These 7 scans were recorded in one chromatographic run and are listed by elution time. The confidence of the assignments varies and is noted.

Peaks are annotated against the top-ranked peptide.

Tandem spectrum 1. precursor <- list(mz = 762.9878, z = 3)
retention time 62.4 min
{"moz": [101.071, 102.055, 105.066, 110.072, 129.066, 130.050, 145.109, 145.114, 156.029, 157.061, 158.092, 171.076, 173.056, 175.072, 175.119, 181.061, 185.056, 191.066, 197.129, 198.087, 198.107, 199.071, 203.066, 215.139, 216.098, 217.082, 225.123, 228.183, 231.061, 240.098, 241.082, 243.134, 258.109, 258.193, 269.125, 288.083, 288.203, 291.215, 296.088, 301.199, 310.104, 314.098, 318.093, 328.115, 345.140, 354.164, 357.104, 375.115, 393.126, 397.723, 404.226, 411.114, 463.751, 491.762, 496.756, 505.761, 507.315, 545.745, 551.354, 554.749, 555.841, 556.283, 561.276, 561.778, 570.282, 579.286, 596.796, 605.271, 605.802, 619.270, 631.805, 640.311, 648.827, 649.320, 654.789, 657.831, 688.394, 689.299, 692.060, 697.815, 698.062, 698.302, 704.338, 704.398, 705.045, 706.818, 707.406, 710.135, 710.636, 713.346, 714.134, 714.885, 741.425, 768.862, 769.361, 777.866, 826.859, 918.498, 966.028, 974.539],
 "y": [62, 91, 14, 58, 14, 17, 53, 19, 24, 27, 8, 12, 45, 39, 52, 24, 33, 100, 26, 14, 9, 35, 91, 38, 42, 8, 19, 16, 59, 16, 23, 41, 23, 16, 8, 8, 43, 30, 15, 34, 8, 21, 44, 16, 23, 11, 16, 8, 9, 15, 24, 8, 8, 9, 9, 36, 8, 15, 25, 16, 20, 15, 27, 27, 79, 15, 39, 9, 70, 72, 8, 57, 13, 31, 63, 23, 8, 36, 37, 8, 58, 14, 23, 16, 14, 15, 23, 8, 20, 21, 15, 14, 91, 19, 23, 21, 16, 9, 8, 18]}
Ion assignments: y2 +DG at 191.066, y4 +SD at 393.126, b1 +(itraq4)-I at 258.193, b3 +HR at 551.354, b8++ at 554.749, b9++ +E at 619.270, b10++ +A at 654.789, b11++ +S at 698.302, b13++ +QE at 826.859, y2-H2O at 173.056, y3-H2O at 288.083, y4-H2O at 375.115, b5-H2O at 707.406, b6-H3PO4++ at 397.723, b8-H3PO4++ at 505.761, b8-H2O++ at 545.745, b9-H3PO4++ at 570.282, b10-H3PO4++ at 605.802, b11-H3PO4++ at 649.320, b11-H2O++ at 689.299, b12-H3PO4++ at 713.346, b13-H3PO4++ at 777.866, int(SDD) at 318.093, int(SQE) at 345.140, immonium Q at 101.071, immonium E at 102.055, immonium H at 110.072, intact tag at 145.109
Best match: (itraq4)-IHRSSS(ph)SEEASQELESDDG (50%); (itraq4)-IHRSS(ph)SSEEASQELESDDG (25%); (itraq4)-IHRS(ph)SSSEEASQELESDDG (15%); (itraq4)-IHRSSSS(ph)EEASQELESDDG (5%)
Source protein: PTB-containing, cubilin and LRP1-interacting protein (Pid1, Q3UBG2)

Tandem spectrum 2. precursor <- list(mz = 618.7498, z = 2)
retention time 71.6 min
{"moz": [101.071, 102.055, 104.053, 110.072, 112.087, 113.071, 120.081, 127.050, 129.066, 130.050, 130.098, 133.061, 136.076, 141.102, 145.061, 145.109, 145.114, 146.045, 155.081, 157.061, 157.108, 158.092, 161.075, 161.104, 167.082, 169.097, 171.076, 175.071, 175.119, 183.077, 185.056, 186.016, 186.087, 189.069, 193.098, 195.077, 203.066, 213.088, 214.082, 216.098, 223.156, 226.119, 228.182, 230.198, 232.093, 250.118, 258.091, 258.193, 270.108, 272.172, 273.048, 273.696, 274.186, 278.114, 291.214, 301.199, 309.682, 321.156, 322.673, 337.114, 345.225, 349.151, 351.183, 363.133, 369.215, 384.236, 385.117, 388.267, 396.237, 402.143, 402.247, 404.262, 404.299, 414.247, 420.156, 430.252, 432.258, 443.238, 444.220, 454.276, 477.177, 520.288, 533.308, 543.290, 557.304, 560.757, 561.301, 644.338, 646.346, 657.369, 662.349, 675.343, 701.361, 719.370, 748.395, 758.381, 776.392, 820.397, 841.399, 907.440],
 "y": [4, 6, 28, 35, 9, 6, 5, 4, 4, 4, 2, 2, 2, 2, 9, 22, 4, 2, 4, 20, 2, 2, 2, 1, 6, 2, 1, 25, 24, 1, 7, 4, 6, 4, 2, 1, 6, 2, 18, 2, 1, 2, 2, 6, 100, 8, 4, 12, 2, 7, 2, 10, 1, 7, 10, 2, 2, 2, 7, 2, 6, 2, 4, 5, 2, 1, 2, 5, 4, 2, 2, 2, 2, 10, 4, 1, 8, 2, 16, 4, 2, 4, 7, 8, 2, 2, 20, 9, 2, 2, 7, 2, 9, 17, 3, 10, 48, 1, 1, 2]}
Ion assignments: y1 +S(ph) at 186.016, y2 +S at 273.048, b1 +(itraq4)-L at 258.193, b2 +S at 345.225, b3 +S at 432.258, b4 +E at 561.301, b5 +T at 662.349, b6 +G at 719.370, b7 +G at 776.392, b8 +M at 907.440, y2-H3PO4 at 175.071, y3-H3PO4 at 232.093, y4-H3PO4 at 363.133, y5-H3PO4 at 420.156, y6-H3PO4 at 477.177, b3-H2O at 414.247, b4-H2O at 543.290, b5-H2O at 644.338, b6-H2O at 701.361, b7-H2O at 758.381, a1 at 230.198, a3 at 404.262, a4 at 533.308, a7 at 748.395, int(GS-H2O) at 127.050, int(GS) at 145.061, int(GM-CO) at 161.075, int(GM) at 189.069, int(TGG) at 216.098, immonium E at 102.055, immonium M at 104.053, intact tag at 145.109
Best match: (itraq4)-LSSETGGMGSS(ph) (50%); (itraq4)-LSSETGGMGS(ph)S (45%)
Source protein: Poly(rC)-binding protein 2 (Pcbp2, Q61990)

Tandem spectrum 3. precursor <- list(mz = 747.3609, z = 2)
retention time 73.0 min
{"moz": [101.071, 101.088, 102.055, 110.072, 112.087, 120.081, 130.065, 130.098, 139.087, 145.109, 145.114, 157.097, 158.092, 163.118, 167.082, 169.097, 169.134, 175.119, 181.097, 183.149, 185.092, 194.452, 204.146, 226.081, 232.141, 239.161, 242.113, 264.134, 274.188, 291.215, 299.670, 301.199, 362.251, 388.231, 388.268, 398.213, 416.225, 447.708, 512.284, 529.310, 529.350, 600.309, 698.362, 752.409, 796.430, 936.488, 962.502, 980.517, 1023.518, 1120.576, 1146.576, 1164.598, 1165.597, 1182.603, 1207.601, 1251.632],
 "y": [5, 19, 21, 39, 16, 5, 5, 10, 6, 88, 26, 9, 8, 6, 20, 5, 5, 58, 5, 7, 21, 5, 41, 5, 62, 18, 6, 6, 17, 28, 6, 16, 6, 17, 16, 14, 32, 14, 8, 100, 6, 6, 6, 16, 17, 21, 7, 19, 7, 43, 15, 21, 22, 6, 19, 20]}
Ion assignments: y1 +R at 175.119, y5 at 529.310, y8++ +PTS(ph) at 447.708, b1 +(itraq4)-S at 232.141, b3 +PS at 416.225, b5 +PS at 600.309, y1-NH3 at 158.092, y5-NH3 at 512.284, y6-H3PO4++ at 299.670, y8-H3PO4 at 796.430, y10-H3PO4 at 980.517, y12-H3PO4 at 1164.598, b3-H2O at 398.213, a1 at 204.146, a2 at 301.199, a3 at 388.231, parent-H3PO4++ at 698.362, int(PS-CO) at 157.097, int(PS-H2O) at 167.082, int(PS) at 185.092, int(PGS) at 242.113, immonium R-NH3 at 112.087, intact tag at 145.109, y12-H3PO4 isotope at 1165.597
Best match: (itraq4)-SPSPSPTS(ph)PGSLR (90%); (itraq4)-SPSPSPT(ph)SPGSLR (5%)
Molecular formula: C57[13C]3H101N17[15N]O24P; Explained intensity: 60%; Source protein: Serine/threonine-protein kinase DCLK1 (Dclk1, Q9JLM8); Residues whose order the peaks leave open: P2-S3, P4-S5, P6-S8, P9-L12

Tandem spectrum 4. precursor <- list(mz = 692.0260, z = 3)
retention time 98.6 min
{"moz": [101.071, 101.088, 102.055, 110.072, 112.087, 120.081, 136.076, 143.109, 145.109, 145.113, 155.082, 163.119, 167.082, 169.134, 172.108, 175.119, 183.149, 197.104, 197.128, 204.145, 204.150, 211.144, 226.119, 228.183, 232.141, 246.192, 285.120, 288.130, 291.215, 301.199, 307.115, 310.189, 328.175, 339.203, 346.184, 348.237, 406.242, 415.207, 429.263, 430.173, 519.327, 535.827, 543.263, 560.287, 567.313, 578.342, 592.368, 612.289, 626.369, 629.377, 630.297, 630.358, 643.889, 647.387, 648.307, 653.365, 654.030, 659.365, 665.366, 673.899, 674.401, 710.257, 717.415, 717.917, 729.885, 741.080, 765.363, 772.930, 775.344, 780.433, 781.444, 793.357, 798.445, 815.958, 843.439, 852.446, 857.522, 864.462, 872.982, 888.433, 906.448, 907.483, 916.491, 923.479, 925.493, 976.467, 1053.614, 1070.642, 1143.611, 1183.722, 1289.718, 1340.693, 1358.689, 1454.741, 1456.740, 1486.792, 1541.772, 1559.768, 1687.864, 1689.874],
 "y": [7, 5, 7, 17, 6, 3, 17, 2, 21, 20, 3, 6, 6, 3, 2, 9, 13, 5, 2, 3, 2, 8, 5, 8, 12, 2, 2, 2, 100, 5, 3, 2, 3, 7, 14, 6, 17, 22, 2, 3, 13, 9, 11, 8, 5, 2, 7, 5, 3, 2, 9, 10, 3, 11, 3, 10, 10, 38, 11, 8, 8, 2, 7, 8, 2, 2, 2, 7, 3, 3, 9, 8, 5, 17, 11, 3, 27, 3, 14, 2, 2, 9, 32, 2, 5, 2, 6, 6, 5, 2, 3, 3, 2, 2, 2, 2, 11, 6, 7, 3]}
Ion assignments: y1 +K(itraq4) at 291.215, y2 +D at 406.242, y3 +L at 519.327, y4 +Q at 647.387, y6 +PI at 857.522, y6++ at 429.263, y8 +GR at 1070.642, y8++ at 535.827, y9 +I at 1183.722, y9++ at 592.368, y10++ +Y at 673.899, y11++ +S at 717.415, y12++ +Q at 781.444, b1 +(itraq4)-S at 232.141, b2 +N at 346.184, y4-H2O at 629.377, y4-NH3 at 630.358, y8-NH3 at 1053.614, y12-NH3++ at 772.930, y13-H3PO4++ at 815.958, y14-H3PO4++ at 872.982, b2-H2O at 328.175, b3-H3PO4 at 415.207, b4-H3PO4 at 543.263, b5-H3PO4 at 630.297, b5-H2O at 710.257, b6-H3PO4 at 793.357, b7-H3PO4 at 906.448, b9-H3PO4++ at 560.287, b14-H3PO4++ at 843.439, a1 at 204.145, parent-H3PO4+++ at 659.365, int(PI-CO) at 183.149, int(PI) at 211.144, int(PIQ) at 339.203, int(PIQLD) at 567.313, immonium Q at 101.071, immonium R-NH3 at 112.087, immonium Y at 136.076, intact tag at 145.109, y10++ isotope at 674.401, y11++ isotope at 717.917
Best match: (itraq4)-SNS(ph)QSYIGRPIQLDK(itraq4) (99%)
Molecular formula: C81[13C]6H145N24[15N]2O30P; Explained intensity: 63%; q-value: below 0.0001; Source protein: Serine/threonine-protein kinase D1 (Prkd1, Q62101); Residues whose order the peaks leave open: G8-R9, P10-I11

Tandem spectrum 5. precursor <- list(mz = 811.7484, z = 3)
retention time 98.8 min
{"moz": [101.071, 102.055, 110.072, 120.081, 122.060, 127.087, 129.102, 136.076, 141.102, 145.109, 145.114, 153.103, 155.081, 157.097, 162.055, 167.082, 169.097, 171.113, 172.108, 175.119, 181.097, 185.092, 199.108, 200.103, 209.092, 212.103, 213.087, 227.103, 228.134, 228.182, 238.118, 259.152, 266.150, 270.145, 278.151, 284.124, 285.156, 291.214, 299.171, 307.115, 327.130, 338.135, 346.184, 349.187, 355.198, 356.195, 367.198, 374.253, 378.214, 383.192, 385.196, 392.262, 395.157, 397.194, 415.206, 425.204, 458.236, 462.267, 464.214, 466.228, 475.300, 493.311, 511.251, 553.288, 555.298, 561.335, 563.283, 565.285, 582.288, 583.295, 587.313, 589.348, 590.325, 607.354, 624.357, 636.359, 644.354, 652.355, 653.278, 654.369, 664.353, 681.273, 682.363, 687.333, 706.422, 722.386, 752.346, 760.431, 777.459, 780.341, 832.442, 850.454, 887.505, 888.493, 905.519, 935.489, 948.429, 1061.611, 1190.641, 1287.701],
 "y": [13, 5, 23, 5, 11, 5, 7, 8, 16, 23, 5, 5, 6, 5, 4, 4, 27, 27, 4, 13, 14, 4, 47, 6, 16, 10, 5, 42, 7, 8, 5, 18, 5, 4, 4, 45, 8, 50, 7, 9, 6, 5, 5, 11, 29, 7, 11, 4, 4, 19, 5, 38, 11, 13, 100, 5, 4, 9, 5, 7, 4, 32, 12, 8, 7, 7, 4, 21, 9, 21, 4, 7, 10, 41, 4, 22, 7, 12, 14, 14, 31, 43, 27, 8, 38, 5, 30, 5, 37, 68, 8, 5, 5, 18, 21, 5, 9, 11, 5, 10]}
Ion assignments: y1 +K(itraq4) at 291.214, y2 +T at 392.262, y3 +T at 493.311, y4 +N at 607.354, y5 +V at 706.422, y6 +A at 777.459, y7 +Q at 905.519, y9 +GV at 1061.611, y10 +E at 1190.641, y11 +P at 1287.701, y11++ at 644.354, b1 +(itraq4)-N at 259.152, b2 +S at 346.184, b5 +S(ph)PA at 681.273, b6 +V at 780.341, b8 +PA at 948.429, y2-H2O at 374.253, y3-H2O at 475.300, y4-H2O at 589.348, y4-NH3 at 590.325, y6-NH3 at 760.431, y7-H2O at 887.505, y7-NH3 at 888.493, y10-NH3++ at 587.313, b3-H3PO4 at 415.206, b5-H3PO4 at 583.295, b6-H3PO4 at 682.363, b8-H3PO4 at 850.454, a5 at 653.278, a6 at 752.346, int(GV-CO) at 129.102, int(PA-CO) at 141.102, int(GV) at 157.097, int(PA) at 169.097, int(AV) at 171.113, int(QA-CO) at 172.108, int(PT-H2O) at 181.097, int(PT) at 199.108, int(QA) at 200.103, int(PE-H2O) at 209.092, int(PE) at 227.103, int(VQ) at 228.134, int(PAP) at 266.150, int(APT) at 270.145, int(PEG) at 284.124, int(GVQ) at 285.156, int(VQA) at 299.171, int(GVQA) at 356.195, int(PAPT) at 367.198, int(PEGV) at 383.192, int(PTPE) at 425.204, int(PEGVQ) at 511.251, int(PEGVQA) at 582.288, immonium Q at 101.071, immonium E at 102.055, intact tag at 145.109
Best match: (itraq4)-NSS(ph)PAVPAPTPEGVQAVNTTK(itraq4) (98%)
Molecular formula: C96[13C]6H170N27[15N]2O37P; Explained intensity: 73%; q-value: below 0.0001; Source protein: Treacle protein (Tcof1, O08784); Residues whose order the peaks leave open: S3-A5, P7-A8, P9-T10, G13-V14

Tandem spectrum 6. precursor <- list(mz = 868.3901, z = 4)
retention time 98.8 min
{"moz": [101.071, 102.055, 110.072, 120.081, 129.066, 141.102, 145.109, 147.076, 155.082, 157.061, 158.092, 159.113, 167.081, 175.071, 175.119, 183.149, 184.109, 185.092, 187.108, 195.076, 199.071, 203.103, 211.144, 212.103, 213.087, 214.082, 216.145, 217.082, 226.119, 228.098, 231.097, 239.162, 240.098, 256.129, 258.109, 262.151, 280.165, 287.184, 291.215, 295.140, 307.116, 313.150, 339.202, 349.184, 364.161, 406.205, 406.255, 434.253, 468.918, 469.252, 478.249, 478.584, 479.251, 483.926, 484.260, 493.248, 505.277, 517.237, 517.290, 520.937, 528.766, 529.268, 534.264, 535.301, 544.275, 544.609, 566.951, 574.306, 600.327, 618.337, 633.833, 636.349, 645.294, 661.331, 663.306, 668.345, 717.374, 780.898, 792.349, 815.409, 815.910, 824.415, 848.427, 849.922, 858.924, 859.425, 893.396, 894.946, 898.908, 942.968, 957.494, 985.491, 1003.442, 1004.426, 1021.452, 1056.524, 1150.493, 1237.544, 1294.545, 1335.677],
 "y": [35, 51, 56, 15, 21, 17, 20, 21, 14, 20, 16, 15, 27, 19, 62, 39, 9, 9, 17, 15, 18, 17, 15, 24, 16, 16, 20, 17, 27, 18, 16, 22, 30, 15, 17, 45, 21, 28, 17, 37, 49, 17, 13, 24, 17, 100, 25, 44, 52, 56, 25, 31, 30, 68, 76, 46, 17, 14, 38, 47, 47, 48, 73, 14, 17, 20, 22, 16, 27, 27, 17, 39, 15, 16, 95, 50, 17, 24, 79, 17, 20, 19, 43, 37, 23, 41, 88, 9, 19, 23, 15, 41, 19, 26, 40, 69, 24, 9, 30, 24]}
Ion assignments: y1 +R at 175.119, y2 +S at 262.151, y3 +S at 349.184, y4 +G at 406.205, y5 +Q at 534.264, y6 +E at 663.306, y7 +E at 792.349, y8 +T at 893.396, y9 +Q at 1021.452, y10 +E at 1150.493, y12 +GS at 1294.545, b1 +(itraq4)-A at 216.145, b2 +A at 287.184, b3 +F at 434.253, b4 +T at 535.301, b5 +T at 636.349, b7 +PD at 848.427, b8 +H at 985.491, b8++ at 493.248, b9 +A at 1056.524, b9++ at 528.766, b11++ +PL at 633.833, y1-NH3 at 158.092, y5-NH3 at 517.237, y6-H2O at 645.294, y9-H2O at 1003.442, y9-NH3 at 1004.426, b4-H2O at 517.290, b5-H2O at 618.337, b12-H3PO4 at 1335.677, b12-H3PO4++ at 668.345, b14-H3PO4++ at 780.898, b15-H3PO4++ at 824.415, a3 at 406.255, a8 at 957.494, int(SS-CO) at 147.076, int(SS-H2O) at 157.061, int(SV-CO) at 159.113, int(SS) at 175.071, int(PL-CO) at 183.149, int(PD-CO) at 185.092, int(SV) at 187.108, int(SE-H2O) at 199.071, int(TT) at 203.103, int(PL) at 211.144, int(PD) at 213.087, int(SE) at 217.082, int(PQ) at 226.119, int(TE) at 231.097, int(EQ-H2O) at 240.098, int(EQ) at 258.109, int(PQS-H2O) at 295.140, int(PQS) at 313.150, immonium Q at 101.071, immonium E at 102.055, immonium H at 110.072, immonium F at 120.081, intact tag at 145.109, b9++ isotope at 529.268
Best match: (itraq4)-AAFTTPDHAPLS(ph)PQSSVASSGSEQTEEQGSSR (98%)
Molecular formula: C137[13C]3H221N41[15N]O59P; Explained intensity: 65%; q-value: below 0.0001; Source protein: Protein Smaug homolog 2 (Samd4b, Q80XS6); Residues whose order the peaks leave open: P6-D7, P10-L11, S12-S20, G21-S22

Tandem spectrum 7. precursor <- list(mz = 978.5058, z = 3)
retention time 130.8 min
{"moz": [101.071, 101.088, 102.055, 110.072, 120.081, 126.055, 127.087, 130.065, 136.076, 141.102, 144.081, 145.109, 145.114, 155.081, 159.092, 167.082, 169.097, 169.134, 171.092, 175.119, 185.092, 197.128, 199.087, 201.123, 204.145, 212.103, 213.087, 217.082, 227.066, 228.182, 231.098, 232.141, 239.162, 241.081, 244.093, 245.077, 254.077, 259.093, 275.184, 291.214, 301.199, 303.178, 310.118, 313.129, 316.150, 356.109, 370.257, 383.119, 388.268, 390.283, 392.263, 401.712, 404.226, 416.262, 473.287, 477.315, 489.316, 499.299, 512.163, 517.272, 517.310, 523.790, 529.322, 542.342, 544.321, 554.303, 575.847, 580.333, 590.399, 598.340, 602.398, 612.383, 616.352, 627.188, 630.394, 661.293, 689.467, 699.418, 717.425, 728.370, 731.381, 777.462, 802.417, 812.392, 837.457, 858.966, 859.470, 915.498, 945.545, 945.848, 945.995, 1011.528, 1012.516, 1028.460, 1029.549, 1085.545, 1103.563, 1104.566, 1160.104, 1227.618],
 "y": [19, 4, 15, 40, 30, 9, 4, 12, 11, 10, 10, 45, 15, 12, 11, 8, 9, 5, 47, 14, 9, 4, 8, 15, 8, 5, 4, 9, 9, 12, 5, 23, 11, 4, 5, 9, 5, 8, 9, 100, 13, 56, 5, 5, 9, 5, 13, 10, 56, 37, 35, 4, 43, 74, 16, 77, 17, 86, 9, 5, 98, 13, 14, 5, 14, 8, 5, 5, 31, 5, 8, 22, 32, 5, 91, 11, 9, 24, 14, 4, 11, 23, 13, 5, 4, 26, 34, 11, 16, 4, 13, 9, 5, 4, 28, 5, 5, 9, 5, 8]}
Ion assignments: y1 +K(itraq4) at 291.214, y2 +V at 390.283, y3 +S at 477.315, y3++ at 239.162, y4 +I at 590.399, y5 +V at 689.467, b1 +(itraq4)-S at 232.141, b2 +A at 303.178, b3 +L at 416.262, b4 +T at 517.310, b5 +L at 630.394, b6 +S at 717.425, b8 +LD at 945.545, y13-H3PO4++ at 858.966, y15-H3PO4++ at 945.995, y18-H3PO4++ at 1103.563, y19-H3PO4++ at 1160.104, b4-H2O at 499.299, b5-H2O at 612.383, b6-H2O at 699.418, a1 at 204.145, a2 at 275.184, a3 at 388.268, a4 at 489.316, a5 at 602.398, parent-H3PO4+++ at 945.848, int(SP-H2O) at 167.082, int(SP) at 185.092, int(LS) at 201.123, int(DE-CO) at 217.082, int(DE-H2O) at 227.066, int(EE-CO) at 231.098, int(EE-H2O) at 241.081, int(DE) at 245.077, int(EE) at 259.093, int(SLD) at 316.150, int(PK(itraq4)) at 370.257, int(SSPK(itraq4)) at 544.321, immonium E at 102.055, intact tag at 145.109, y13-H3PO4++ isotope at 859.470
Best match: (itraq4)-SALTLSLDSSPK(itraq4)SDEES(ph)EVISVK(itraq4) (75%); (itraq4)-SALTLSLDSSPK(itraq4)S(ph)DEESEVISVK(itraq4) (15%); (itraq4)-SALTLSLDSS(ph)PK(itraq4)SDEESEVISVK(itraq4) (5%)
Source protein: DNA excision repair protein ERCC-6-like (Ercc6l, Q8BHK9)

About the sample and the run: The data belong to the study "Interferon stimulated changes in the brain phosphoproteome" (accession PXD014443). Organism(s): Mus musculus. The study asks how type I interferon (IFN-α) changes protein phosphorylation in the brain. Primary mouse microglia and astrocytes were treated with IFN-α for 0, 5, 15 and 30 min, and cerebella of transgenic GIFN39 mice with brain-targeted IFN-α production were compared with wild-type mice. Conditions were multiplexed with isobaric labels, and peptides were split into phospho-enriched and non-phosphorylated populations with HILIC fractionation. Experimental condition: material: primary astrocytes; extract: singly phosphorylated peptides; fraction: 2. Proteins were proteolysed with trypsin. Mass spectrometer used: Q Exactive.